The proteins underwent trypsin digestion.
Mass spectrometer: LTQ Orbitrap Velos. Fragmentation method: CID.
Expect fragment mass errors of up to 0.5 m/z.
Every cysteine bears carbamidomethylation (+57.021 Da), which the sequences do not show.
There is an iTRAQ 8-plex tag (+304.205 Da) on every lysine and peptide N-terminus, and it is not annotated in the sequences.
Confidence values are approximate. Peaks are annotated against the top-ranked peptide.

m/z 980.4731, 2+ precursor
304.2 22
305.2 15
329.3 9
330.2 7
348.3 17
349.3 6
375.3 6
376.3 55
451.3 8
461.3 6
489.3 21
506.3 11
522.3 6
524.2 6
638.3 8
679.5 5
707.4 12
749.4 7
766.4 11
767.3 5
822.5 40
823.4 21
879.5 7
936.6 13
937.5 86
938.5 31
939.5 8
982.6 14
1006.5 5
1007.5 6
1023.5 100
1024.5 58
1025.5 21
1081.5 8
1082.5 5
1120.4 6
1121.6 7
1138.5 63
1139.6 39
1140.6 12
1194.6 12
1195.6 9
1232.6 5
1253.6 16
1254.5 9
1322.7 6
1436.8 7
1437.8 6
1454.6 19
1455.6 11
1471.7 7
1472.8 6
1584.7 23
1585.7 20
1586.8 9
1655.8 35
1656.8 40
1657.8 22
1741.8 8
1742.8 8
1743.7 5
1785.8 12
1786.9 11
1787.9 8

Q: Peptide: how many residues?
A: The peptide has 14 residues.

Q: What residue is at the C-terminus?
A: It is arginine (R).

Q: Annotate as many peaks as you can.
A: 348.3: a1, 376.3: b1, 461.3: a2, 489.3: b2, 506.3: y4-H2O, 524.2: y4, 638.3: y5, 679.5: a3, 707.4: b3, 749.4: y6-NH3, 766.4: y6, 767.3: y6 iso1, 822.5: b4, 823.4: b4 iso1, 879.5: y7, 936.6: y8, 937.5: b5, 938.5: b5 iso1, 1007.5: b6-NH3, 1023.5: y9, 1081.5: b7, 1082.5: b7 iso1, 1120.4: y10-H2O, 1121.6: y10-NH3, 1138.5: y10, 1139.6: y10 iso1, 1194.6: b8, 1195.6: b8 iso1, 1253.6: y11, 1254.5: y11 iso1, 1322.7: b9, 1436.8: b10, 1437.8: b10 iso1, 1454.6: y12-NH3, 1455.6: y12-NH3 iso1, 1471.7: y12, 1472.8: y12 iso1, 1584.7: y13, 1585.7: y13 iso1, 1785.8: b13, 1786.9: b13 iso1

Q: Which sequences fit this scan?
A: ALW(diox)DDSGIQNAYDR
Probability correct: 90%

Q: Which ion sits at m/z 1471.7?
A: The ion y12 accounts for m/z 1471.7: the last 12 residues (WDDSGIQNAYDR), charge 1+.

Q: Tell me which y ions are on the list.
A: y4, y5, y6, y7, y8, y9, y10, y11, y12 and y13.